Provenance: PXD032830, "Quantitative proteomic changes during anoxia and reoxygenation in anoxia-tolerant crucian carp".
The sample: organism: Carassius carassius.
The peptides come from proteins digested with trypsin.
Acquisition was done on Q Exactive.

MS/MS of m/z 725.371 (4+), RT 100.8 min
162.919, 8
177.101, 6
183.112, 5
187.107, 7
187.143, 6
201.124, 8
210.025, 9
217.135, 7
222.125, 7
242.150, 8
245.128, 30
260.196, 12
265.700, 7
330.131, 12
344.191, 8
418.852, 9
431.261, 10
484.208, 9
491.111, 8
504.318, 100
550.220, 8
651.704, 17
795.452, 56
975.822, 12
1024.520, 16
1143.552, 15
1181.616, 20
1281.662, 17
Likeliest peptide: SKQTPSGFTLDDVIQTGVDNPGHPFIK
How sure: low, 60%
Interpreted peaks: 217.135 -> int. PF-CO, 242.150 -> int. IQ, 245.128 -> int. PF, 260.196 -> y2, 330.131 -> int. DDV, 344.191 -> b3, 504.318 -> y4, 795.452 -> y7, 1024.520 -> y9, 1281.662 -> y12